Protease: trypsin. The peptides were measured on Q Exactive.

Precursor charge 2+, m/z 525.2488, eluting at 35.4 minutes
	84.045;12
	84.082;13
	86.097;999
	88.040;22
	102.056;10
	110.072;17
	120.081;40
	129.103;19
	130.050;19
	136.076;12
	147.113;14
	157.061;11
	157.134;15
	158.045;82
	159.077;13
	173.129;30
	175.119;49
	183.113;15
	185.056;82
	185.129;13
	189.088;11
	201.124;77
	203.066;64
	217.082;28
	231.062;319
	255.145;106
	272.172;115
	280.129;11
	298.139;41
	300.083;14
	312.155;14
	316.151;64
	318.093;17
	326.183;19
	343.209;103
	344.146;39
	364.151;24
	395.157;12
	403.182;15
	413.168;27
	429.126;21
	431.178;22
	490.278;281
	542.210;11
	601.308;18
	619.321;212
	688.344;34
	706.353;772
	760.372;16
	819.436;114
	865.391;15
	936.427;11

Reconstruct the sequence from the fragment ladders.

Precursor m/z = 525.2488, charge = 2+, neutral mass = 1048.483 Da.

y series, read from the C-terminus, beginning at water plus a proton (19.018):
y1 175.119: +156.101 = R
y2 272.172: +97.053 = P
y3 343.209: +71.037 = A
y4 490.278: +147.069 = F
y5 619.321: +129.043 = E
y6 706.353: +87.032 = S
y7 819.436: +113.083 = L/I
Interval from the last y ion to the full peptide (MH+): 230.05 = tentatively D + D

b ions: N-terminus first, starting mass one proton (1.007):
b2 231.062: +230.055 = tentatively D + D
b3 344.146: +113.084 = L/I
b4 431.178: +87.032 = S

That gives [230.055]LSEFAPR; these steps do not settle the rest. Read L as L or I.

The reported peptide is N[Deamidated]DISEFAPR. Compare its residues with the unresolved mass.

N[Deamidated]D weighs 230.054, for the gap of 230.055.
The whole peptide comes to 1048.483 Da, against 1048.483 measured.

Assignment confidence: confident, 99%
Marked peaks:
175.12 → y1+
272.17 → y2+
343.21 → y3+
490.28 → y4+
619.32 → y5+
706.35 → y6+
819.44 → y7+
231.06 → b2+
344.15 → b3+
431.18 → b4+
255.15 → y2-NH3+
326.18 → y3-NH3+
601.31 → y5-H2O+
688.34 → y6-H2O+
413.17 → b4-H2O+
542.21 → b5-H2O+
88.04 → a1+
203.07 → a2+
316.15 → a3+
403.18 → a4+
173.13 → internal IS-CO
183.11 → internal IS-H2O
189.09 → internal SE-CO
201.12 → internal IS
217.08 → internal SE
364.15 → internal SEF
84.05 → imm. E-H2O
86.10 → imm. L/I
102.06 → imm. E
120.08 → imm. F